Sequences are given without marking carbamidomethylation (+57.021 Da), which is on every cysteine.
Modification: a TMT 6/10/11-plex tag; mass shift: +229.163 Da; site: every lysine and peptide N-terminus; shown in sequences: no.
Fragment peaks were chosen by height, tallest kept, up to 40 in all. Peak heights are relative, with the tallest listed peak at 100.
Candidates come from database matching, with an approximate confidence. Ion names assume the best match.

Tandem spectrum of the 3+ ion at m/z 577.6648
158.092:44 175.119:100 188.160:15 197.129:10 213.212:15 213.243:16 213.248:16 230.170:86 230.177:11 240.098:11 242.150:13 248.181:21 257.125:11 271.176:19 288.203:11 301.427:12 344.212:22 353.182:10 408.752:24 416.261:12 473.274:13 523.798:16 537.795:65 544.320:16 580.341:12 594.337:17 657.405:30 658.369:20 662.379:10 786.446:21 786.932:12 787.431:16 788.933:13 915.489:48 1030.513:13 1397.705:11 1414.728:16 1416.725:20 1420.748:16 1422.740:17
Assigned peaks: 158.092 y1-NH3; 175.119 y1; 230.170 intact tag; 242.150 IQ internal; 257.125 QQ internal; 271.176 y2-NH3; 288.203 y2; 344.212 b1; 408.752 b3^2; 416.261 y3; 473.274 b4^2; 537.795 b5^2; 544.320 y4; 594.337 b6^2; 657.405 y5; 658.369 b7^2; 786.446 y6; 915.489 y7; 1030.513 y8
Candidate: NKDEEIQQLR
Estimated probability: 0.99
Modified residues: only the fixed ones | Monoisotopic mass: 1729.9728 Da | Precursor error: -0.2 ppm | Matched intensity: 66% | Bond coverage: 9 of 9 | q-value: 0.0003 | Organism: Mus musculus | Measured neutral mass: 1729.973 Da

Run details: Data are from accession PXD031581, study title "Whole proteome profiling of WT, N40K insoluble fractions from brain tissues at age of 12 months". The sample under study is from Mus musculus. Recorded for this sample: run type: fraction series; material: hippocampus; time: 12 months of age; extract: RIPA-insoluble fraction (8 M urea, 2% SDS); tmt mix: wild type and N40K transgenic; fraction: 32. The peptides come from proteins digested with trypsin. MS2 spectra: HCD, acquired on Q Exactive HF.